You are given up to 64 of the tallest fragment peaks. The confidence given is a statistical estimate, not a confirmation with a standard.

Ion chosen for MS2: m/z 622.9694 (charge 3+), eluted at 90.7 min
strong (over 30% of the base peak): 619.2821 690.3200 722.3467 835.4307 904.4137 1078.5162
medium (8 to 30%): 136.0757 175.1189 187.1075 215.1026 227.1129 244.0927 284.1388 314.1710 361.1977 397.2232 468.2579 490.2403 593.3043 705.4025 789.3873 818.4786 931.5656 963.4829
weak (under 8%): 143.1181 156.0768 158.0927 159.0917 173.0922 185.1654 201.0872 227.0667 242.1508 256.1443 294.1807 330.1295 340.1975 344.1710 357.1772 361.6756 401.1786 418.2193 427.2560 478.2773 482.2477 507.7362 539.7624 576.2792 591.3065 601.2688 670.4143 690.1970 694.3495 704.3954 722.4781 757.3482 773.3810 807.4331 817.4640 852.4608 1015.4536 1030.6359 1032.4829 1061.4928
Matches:
* (pyro)-QPIRDELQDVAEEWR: 99%
Modified residues: cyclisation to pyroglutamate on the N-terminus; Chemical formula: C81H123N23O28; Precursor error: -2.4 ppm; Share of listed intensity explained: 77%; Cleavages seen: 11 of 14; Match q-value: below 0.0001; Order not fixed by the main ion series: Q1-R4
Explained peaks: 175.1189 y1+, 361.1977 y2+, 490.2403 y3+, 619.2821 y4+, 690.3200 y5+, 789.3873 y6+, 904.4137 y7+, 1032.4829 y8+, 478.2773 b4+, 593.3043 b5+, 722.3467 b6+, 361.6756 b6++, 835.4307 b7+, 418.2193 b7++, 963.4829 b8+, 482.2477 b8++, 1078.5162 b9+, 539.7624 b9++, 158.0927 y1-NH3+, 344.1710 y2-NH3+, 601.2688 y4-H2O+, 1015.4536 y8-NH3+, 507.7362 y8-H2O++, 576.2792 b5-NH3+, 1061.4928 b9-NH3+, 294.1807 a3+, 694.3495 a6+, 807.4331 a7+, 173.0922 internal-AE-CO, 201.0872 internal-AE, 242.1508 internal-LQ, 244.0927 internal-QD, 330.1295 internal-AEE, 357.1772 internal-LQD, 401.1786 internal-RDE, 159.0917 imm W
Likely interfering peptide: DVVILLDSITR (2+, m/z 622.37): 215.1026 b2+, 314.1710 b3+, 427.2560 b4+, 591.3065 y5+, 704.3954 y6+

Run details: Sample: Paracoccus denitrificans SD1. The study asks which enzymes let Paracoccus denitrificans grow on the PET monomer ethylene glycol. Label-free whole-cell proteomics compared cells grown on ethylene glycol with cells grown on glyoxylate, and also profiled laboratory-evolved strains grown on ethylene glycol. Conditions of this sample: material: cells. Peptides were produced with trypsin as the protease. Instrument: Orbitrap Exploris 480, HCD.